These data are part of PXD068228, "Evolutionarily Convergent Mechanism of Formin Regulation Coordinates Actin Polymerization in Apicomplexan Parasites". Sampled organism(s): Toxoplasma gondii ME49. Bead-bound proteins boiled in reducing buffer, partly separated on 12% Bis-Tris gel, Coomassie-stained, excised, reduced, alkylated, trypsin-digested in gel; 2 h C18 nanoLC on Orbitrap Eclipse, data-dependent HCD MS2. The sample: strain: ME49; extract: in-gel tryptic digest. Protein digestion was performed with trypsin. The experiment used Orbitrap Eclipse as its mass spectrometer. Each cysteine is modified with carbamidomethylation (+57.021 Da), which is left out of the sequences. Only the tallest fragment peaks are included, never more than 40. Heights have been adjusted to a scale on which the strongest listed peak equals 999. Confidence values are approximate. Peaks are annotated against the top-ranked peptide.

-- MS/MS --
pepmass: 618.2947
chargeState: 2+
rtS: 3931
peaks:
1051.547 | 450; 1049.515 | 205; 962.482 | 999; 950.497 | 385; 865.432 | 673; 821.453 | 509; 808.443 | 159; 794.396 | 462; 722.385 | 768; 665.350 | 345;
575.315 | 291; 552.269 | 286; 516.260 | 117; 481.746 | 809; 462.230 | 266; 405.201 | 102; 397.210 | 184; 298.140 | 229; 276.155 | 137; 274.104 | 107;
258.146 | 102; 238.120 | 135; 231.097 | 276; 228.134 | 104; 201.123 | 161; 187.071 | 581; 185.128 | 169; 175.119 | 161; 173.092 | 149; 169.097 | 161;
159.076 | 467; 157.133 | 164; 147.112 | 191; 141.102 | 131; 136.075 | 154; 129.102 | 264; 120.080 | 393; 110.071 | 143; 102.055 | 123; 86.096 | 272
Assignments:
- y1 +K, 147.112
- y2 +E, 276.155
- y3 +E, 405.201
- y4 +F, 552.269
- y5 +L, 665.350
- y6 +E, 794.396
- y7 +A, 865.432
- y8 +P, 962.482
- y8^2+, 481.746
- y9 +S, 1049.515
- b2 +DA, 187.071
- b3 +S, 274.104
- y1-H2O, 129.102
- y2-H2O, 258.146
- y9-H2O^2+, 516.260
- a2, 159.076
- int. PA-CO, 141.102
- int. PA, 169.097
- int. PAE, 298.140
- immonium L/I, 86.096
- immonium E, 102.055
- immonium F, 120.080
Possible peptides:
- DASPAELFEEK - 99%
Formula: C54H82N12O21
Monoisotopic mass: 1234.5717 Da
Precursor mass error: +2.5 ppm
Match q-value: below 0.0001
Protein match: MIF4G domain-containing protein (TGME49_254940, S8GIF7)
Observed mass: 1234.575 Da
Order not fixed by the main ion series: D1-A2
Looks chimeric with: ALTEVFIASER [z=2] - y1 175.119, b2 185.128, y4 462.230, y5 575.315, y6 722.385, y7 821.453, y8 950.497, y9 1051.547